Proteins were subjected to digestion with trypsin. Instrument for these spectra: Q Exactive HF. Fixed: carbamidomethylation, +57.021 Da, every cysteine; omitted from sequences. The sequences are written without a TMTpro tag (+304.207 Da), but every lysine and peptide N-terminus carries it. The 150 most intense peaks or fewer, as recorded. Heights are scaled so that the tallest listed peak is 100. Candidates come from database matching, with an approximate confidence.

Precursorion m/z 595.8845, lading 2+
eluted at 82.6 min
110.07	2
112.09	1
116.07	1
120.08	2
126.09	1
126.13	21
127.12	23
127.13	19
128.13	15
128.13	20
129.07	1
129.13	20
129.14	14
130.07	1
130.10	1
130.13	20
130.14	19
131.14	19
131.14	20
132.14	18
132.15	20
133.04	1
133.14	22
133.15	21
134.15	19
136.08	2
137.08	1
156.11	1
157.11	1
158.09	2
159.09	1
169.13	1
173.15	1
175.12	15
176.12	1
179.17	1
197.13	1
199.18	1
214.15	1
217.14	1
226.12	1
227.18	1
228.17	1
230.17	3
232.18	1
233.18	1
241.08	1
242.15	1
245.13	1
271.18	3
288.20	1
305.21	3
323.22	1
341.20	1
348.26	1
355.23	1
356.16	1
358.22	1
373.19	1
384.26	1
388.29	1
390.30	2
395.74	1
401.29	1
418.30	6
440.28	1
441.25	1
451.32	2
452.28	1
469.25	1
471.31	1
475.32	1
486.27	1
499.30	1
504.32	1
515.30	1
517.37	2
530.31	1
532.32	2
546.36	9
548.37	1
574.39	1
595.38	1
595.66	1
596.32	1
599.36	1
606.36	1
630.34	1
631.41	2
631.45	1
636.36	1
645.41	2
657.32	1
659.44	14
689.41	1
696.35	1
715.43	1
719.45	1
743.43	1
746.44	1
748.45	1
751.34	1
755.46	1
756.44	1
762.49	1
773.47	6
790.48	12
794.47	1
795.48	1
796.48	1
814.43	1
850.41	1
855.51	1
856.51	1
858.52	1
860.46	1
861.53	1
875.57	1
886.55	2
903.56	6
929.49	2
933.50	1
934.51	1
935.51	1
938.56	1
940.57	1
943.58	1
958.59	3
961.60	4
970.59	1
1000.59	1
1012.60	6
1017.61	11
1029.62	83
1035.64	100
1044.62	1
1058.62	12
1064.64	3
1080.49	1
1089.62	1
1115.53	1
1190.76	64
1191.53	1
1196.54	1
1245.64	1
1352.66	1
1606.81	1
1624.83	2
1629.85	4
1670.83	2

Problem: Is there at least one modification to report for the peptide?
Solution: No, nothing to report.

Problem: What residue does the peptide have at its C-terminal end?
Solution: Arginine, symbol R.

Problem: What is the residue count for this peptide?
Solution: 7 residues.

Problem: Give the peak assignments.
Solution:
ion	m/z
y1	175.12
y2	288.20
y3	401.29
y4	532.32
y5	645.41
y6	773.47
b1	418.30
b2	546.36
b3	659.44
b4	790.48
b5	903.56
y1-H2O	157.11
y1-NH3	158.09
y2-NH3	271.18
y3-NH3	384.26
y4-NH3	515.30
y6-NH3	756.44
a1	390.30
a3	631.45
a4	762.49
a5	875.57
parent	1190.76
int(IML)	358.22
int(QIM)	373.19
int(QIML)	486.27
imm R-NH3	112.09
intact tag	305.21
reporter ion	126.13
reporter ion	127.12
reporter ion	127.13
reporter ion	128.13
reporter ion	128.13
reporter ion	129.13
reporter ion	129.14
reporter ion	130.13
reporter ion	130.14
reporter ion	131.14
reporter ion	131.14
reporter ion	132.14
reporter ion	132.15
reporter ion	133.14
reporter ion	133.15
reporter ion	134.15
y1 isotope	176.12

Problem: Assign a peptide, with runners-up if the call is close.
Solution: IQIMLLR
Probability correct: 0.99

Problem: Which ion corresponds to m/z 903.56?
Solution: mz=903.56; ion=b5; description=the first 5 residues (IQIML), charge 1+

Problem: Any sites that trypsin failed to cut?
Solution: The peptide contains none.

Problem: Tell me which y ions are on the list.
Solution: y1, y2, y3, y4, y5 and y6.

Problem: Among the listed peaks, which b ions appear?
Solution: b1, b2, b3, b4 and b5.